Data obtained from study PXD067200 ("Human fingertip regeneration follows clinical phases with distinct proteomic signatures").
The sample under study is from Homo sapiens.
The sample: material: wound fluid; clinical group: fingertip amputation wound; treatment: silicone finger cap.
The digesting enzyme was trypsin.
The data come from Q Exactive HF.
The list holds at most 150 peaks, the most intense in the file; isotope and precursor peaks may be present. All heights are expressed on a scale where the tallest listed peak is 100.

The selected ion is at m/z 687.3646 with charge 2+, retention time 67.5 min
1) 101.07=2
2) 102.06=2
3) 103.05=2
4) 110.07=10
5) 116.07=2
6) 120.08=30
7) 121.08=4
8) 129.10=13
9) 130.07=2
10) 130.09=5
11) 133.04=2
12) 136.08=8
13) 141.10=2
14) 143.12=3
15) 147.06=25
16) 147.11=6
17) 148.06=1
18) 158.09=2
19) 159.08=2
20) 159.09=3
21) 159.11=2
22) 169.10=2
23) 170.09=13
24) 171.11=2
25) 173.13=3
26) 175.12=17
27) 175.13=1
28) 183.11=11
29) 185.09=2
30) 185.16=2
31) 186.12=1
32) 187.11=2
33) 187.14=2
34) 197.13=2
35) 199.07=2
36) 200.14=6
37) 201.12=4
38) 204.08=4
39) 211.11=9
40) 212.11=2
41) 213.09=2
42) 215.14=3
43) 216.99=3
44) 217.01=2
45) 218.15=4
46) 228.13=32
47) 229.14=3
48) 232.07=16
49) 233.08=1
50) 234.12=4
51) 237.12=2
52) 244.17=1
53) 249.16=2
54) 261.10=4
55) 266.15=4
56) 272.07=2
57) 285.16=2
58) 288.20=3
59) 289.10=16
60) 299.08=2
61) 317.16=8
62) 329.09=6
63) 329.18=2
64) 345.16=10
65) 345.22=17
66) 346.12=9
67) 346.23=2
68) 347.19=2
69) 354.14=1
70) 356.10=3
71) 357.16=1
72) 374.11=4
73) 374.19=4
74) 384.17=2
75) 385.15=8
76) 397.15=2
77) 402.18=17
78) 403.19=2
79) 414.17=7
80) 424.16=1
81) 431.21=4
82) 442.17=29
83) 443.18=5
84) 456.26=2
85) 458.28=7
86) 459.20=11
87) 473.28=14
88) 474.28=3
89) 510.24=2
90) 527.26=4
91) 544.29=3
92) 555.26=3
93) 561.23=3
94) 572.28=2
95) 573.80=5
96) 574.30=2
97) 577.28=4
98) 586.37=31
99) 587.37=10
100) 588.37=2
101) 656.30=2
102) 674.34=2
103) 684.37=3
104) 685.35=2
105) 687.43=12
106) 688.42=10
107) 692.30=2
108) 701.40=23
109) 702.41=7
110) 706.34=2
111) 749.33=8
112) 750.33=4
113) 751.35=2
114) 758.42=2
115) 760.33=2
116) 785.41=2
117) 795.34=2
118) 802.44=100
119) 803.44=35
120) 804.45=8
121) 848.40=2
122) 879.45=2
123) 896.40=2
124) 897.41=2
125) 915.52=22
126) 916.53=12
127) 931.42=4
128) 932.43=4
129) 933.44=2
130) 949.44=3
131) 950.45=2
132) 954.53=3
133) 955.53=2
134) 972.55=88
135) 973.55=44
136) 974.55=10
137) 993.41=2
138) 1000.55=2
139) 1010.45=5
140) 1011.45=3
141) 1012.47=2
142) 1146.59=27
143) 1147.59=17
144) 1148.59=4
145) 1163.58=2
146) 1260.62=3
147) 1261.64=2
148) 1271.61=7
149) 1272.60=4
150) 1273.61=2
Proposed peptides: no reliable match